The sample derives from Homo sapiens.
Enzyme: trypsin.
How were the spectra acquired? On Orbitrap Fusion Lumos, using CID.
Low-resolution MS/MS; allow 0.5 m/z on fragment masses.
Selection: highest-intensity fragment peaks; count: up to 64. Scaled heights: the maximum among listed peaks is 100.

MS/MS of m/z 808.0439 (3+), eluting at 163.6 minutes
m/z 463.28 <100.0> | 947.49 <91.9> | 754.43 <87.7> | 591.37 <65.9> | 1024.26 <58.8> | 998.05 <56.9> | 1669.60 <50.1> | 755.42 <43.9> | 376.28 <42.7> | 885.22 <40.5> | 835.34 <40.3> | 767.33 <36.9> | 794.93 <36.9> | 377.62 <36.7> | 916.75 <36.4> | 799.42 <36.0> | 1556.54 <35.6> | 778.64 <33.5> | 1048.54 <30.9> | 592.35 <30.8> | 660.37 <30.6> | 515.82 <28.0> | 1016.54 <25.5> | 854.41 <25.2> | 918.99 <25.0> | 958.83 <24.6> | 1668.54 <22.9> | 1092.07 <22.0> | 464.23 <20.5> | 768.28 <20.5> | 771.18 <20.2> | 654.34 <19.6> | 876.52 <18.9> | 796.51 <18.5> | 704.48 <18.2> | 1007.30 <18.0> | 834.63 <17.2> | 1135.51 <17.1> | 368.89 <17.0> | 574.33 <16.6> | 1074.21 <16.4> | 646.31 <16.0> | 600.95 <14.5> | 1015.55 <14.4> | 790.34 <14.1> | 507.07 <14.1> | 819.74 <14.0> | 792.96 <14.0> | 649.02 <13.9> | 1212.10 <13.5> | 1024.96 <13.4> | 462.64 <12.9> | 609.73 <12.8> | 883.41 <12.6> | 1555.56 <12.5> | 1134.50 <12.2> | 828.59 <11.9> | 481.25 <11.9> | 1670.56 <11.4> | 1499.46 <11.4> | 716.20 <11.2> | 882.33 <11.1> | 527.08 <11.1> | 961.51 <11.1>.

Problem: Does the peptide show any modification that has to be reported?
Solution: Modified: yes (a TMT 6/10/11-plex tag on K18).

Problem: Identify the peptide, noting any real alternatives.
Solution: DYLDFLDDEEDQGIYQSK[TMT6plex]
How sure: 99%

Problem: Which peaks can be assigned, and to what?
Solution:
* 376.28 = y1
* 463.28 = y2
* 464.23 = y2 isotope
* 507.07 = b4
* 527.08 = y7++
* 574.33 = y3-NH3
* 591.37 = y3
* 592.35 = y3 isotope
* 649.02 = y9++
* 654.34 = b5
* 704.48 = y10-H2O++
* 754.43 = y4
* 755.42 = y4 isotope
* 767.33 = b6
* 768.28 = b6 isotope
* 771.18 = y11++
* 778.64 = b13++
* 828.59 = y12++
* 835.34 = b14++
* 854.41 = a7
* 882.33 = b7
* 885.22 = y13++
* 916.75 = b15++
* 958.83 = y14++
* 1024.26 = b17++
* 1555.56 = b13
* 1668.54 = b14

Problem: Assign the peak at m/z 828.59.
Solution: mz=828.59; ion=y12++; description=the last 12 residues (DDEEDQGIYQSK), charge 2+

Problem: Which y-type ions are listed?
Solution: y1, y2, y3, y4, y7, y9, y11, y12, y13 and y14.